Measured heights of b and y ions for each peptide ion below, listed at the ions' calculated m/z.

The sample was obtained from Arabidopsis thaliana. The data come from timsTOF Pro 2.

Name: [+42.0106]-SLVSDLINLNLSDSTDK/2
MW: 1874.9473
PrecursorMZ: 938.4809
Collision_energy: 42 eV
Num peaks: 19
262.140 79 y_2
342.202 88 b_3
429.234 7 b_4
450.219 77 y_4
544.261 70 b_5
565.246 58 y_5
652.278 76 y_6
657.345 84 b_6
765.362 94 y_7
770.429 32 b_7
879.405 56 y_8
884.472 99 b_8
992.490 52 y_9
997.556 89 b_9
1106.532 70 y_10
1219.616 100 y_11
1224.683 9 b_11
1311.715 38 b_12
1534.760 29 y_14

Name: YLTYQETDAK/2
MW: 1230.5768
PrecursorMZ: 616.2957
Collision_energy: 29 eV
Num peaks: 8
277.155 73 b_2
378.202 84 b_3
563.267 100 y_5
691.326 100 y_6
854.389 84 y_7
955.437 79 y_8
1014.441 87 b_8
1068.521 84 y_9

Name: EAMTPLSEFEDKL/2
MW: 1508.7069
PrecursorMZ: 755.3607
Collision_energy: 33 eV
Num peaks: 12
375.224 61 y_3
433.175 76 b_4
504.266 100 y_4
643.312 18 b_6
651.335 10 y_5
780.377 55 y_6
867.409 46 y_7
980.494 36 y_8
1006.455 84 b_9
1077.546 88 y_9
1178.594 87 y_10
1309.634 29 y_11

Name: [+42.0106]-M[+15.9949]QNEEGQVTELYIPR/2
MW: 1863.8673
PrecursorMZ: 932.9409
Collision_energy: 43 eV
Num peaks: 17
272.172 63 y_2
385.256 66 y_3
432.155 60 b_3
548.319 100 y_4
561.197 55 b_4
661.403 44 y_5
690.240 14 b_5
790.446 55 y_6
875.320 30 b_7
891.493 47 y_7
974.388 63 b_8
990.562 28 y_8
1075.436 45 b_9
1175.642 81 y_10
1304.684 55 y_11
1317.563 23 b_11
1433.727 43 y_12

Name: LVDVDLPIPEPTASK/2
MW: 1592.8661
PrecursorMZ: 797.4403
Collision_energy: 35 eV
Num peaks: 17
305.182 45 y_3
328.187 40 b_3
406.230 25 y_4
427.255 27 b_4
503.282 65 y_5
542.282 74 b_5
655.366 48 b_6
729.378 60 y_7
752.419 48 b_7
842.462 26 y_8
865.503 42 b_8
939.515 100 y_9
1052.599 32 y_10
1091.598 32 b_10
1167.626 36 y_11
1266.694 24 y_12
1381.721 21 y_13

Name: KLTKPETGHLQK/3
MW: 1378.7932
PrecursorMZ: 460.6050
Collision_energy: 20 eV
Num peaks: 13
343.234 66 b_3
388.255 67 y_3
455.243 100 y_8++
496.780 81 b_9++
519.291 71 y_9++
553.322 6 b_10++
569.814 50 y_10++
617.351 35 b_11++
626.356 60 y_11++
683.383 6 y_6
697.424 45 b_6
812.426 46 y_7
909.479 66 y_8

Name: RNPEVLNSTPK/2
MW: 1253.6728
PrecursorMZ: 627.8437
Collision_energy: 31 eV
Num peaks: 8
244.166 54 y_2
596.315 48 b_5
709.399 56 b_6
823.442 55 b_7
910.474 13 b_8
984.536 33 y_9
1011.522 100 b_9
1098.579 21 y_10

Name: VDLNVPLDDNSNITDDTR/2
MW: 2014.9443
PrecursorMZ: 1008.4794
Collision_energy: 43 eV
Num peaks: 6
276.167 45 y_2
442.230 100 b_4
506.221 26 y_4
541.298 59 b_5
751.435 30 b_7
1475.661 40 y_13

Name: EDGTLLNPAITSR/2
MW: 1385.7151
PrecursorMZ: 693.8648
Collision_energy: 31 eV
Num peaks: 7
547.320 95 y_5
629.314 100 b_6
644.373 42 y_6
758.416 57 y_7
871.500 37 y_8
911.447 59 b_9
984.584 84 y_9

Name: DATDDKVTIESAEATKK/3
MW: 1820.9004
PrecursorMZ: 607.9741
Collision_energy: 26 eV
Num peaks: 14
367.706 100 y_7++
376.255 53 y_3
488.769 70 y_9++
576.335 30 y_5
646.268 39 b_6
647.372 43 y_6
710.388 74 y_13++
734.404 28 y_7
745.336 31 b_7
818.425 39 y_15++
846.384 44 b_8
863.447 43 y_8
1077.579 33 y_10
1088.511 30 b_10